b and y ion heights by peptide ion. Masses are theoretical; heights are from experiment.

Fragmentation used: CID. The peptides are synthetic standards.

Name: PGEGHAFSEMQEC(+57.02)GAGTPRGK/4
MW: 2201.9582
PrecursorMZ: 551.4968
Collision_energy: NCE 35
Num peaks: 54
204.134 21 y2
229.148 31 y4(2+)
239.606 187 b5(2+)
248.477 21 y8(3+)
275.124 146 b6(2+)
284.124 31 b3
308.182 42 y6(2+)
341.146 52 b4
343.701 62 y7(2+)
344.835 10 y10(3+)
348.659 156 b7(2+)
360.235 21 y3
372.212 94 y8(2+)
387.521 21 y11(3+)
392.175 73 b8(2+)
431.201 73 y12(3+)
452.227 354 y9(2+)
456.696 156 b9(2+)
457.288 500 y4
474.215 125 y13(3+)
478.204 312 b5
503.226 52 y14(3+)
516.748 250 y10(2+)
522.216 354 b10(2+)
558.336 62 y5
575.928 42 y16(3+)
580.777 198 y11(2+)
586.245 312 b11(2+)
615.357 343 y6
621.614 31 y17(3+)
640.621 114 y18(3+)
646.298 500 y12(2+)
650.767 302 b12(2+)
667.284 83 b19(3+)
683.635 250 y19(3+)
686.394 208 y7
696.310 208 b7
702.642 770 y20(3+)
710.819 146 y13(2+)
730.782 73 b13(2+)
743.416 250 y8
754.335 999 y14(2+)
759.293 208 b14(2+)
783.342 62 b8
794.811 62 b15(2+)
823.322 62 b16(2+)
827.869 416 y15(2+)
863.388 166 y16(2+)
873.846 31 b17(2+)
903.447 94 y9
912.385 94 b9
1032.489 21 y10
1043.425 52 b10
1171.484 10 b11

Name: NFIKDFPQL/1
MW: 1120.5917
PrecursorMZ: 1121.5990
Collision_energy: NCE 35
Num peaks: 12
357.213 60 y3
375.203 180 b3
503.298 20 b4
504.282 130 y4
618.325 180 b5
619.309 10 y5
747.404 320 y6
765.393 999 b6
860.488 180 y7
862.446 40 b7
990.504 180 b8
1007.556 30 y8

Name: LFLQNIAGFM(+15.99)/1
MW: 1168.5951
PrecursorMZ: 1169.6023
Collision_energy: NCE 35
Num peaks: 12
370.143 20 y3
441.180 70 y4
502.302 20 b4
554.264 100 y5
616.345 110 b5
668.307 100 y6
729.429 290 b6
796.366 70 y7
800.466 370 b7
857.488 170 b8
909.450 160 y8
1004.556 999 b9

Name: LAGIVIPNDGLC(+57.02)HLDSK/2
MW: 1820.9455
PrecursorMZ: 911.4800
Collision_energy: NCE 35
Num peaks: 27
355.234 40 b4
454.302 180 b5
462.256 10 y4
465.229 10 y8(2+)
522.743 50 y9(2+)
567.386 140 b6
599.315 20 y5
628.290 70 y11(2+)
684.832 30 y12(2+)
734.367 50 y13(2+)
737.398 10 b14(2+)
759.345 40 y6
794.911 10 b15(2+)
819.419 70 y15(2+)
838.427 10 b16(2+)
893.509 90 b9
929.451 140 y8
1044.478 20 y9
1063.615 10 b11
1158.521 40 y10
1223.645 10 b12
1255.574 999 y11
1360.704 20 b13
1368.658 180 y12
1467.726 90 y13
1473.788 30 b14
1588.815 50 b15

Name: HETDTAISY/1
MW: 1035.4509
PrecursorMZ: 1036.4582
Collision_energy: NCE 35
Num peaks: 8
368.156 20 b3
483.183 110 b4
554.282 10 y5
584.231 60 b5
655.268 400 b6
768.352 999 b7
770.357 20 y7
855.384 390 b8

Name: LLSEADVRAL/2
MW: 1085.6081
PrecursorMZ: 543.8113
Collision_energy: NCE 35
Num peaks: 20
203.139 70 y2
227.175 280 b2
314.207 60 b3
359.240 170 y3
430.727 210 y8(2+)
442.745 60 b8(2+)
443.250 70 b4
458.309 150 y4
478.264 290 b9(2+)
487.269 70 y9(2+)
514.287 70 b5
573.336 240 y5
629.314 80 b6
644.373 260 y6
728.383 60 b7
773.415 130 y7
860.447 999 y8
884.484 130 b8
955.521 50 b9
973.531 10 y9

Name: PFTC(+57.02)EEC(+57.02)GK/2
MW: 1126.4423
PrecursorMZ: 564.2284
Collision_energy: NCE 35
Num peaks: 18
204.134 40 y2
245.128 180 b2
311.629 20 y5(2+)
346.176 100 b3
364.165 160 y3
391.644 50 y6(2+)
442.168 100 y7(2+)
493.208 200 y4
506.207 200 b4
515.702 260 y8(2+)
622.250 170 y5
635.249 80 b5
764.292 180 b6
782.281 360 y6
883.328 999 y7
924.323 70 b7
981.344 60 b8
1030.397 200 y8

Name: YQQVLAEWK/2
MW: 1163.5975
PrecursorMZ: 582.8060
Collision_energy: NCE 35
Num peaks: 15
292.129 390 b2
333.192 170 y2
420.188 120 b3
462.235 110 y3
501.274 50 y8(2+)
519.256 120 b4
533.272 270 y4
632.340 110 b5
646.356 250 y5
703.377 80 b6
745.424 300 y6
832.420 110 b7
873.483 999 y7
1001.541 20 y8
1018.499 50 b8

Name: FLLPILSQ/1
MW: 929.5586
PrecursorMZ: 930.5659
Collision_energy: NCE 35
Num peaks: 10
347.193 30 y3
374.244 20 b3
460.277 10 y4
471.297 80 b4
557.329 999 y5
584.381 210 b5
670.413 480 y6
697.465 290 b6
783.497 10 y7
784.497 130 b7

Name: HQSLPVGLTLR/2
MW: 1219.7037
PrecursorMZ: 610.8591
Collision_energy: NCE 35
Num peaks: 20
266.125 270 b2
288.203 30 y2
353.157 50 b3
378.242 70 y7(2+)
389.251 60 y3
434.784 20 y8(2+)
466.241 130 b4
467.261 20 b9(2+)
502.335 10 y4
542.330 110 y10(2+)
559.356 100 y5
658.425 20 y6
662.362 20 b6
719.383 30 b7
755.477 709 y7
832.468 50 b8
868.561 190 y8
955.594 999 y9
1046.599 20 b10
1083.652 200 y10

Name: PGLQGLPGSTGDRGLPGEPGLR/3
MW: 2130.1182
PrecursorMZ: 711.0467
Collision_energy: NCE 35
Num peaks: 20
268.166 30 b3
396.224 50 b4
442.277 100 y4
453.246 10 b5
526.304 40 y10(2+)
566.330 90 b6
618.820 10 b13(2+)
647.331 30 b14(2+)
663.382 20 b7
725.394 40 y7
734.879 30 y15(2+)
783.405 999 y16(2+)
839.947 90 y17(2+)
845.431 100 b18(2+)
868.458 430 y18(2+)
895.500 20 y9
932.487 190 y19(2+)
989.029 50 y20(2+)
1017.540 80 y21(2+)
1080.532 10 b12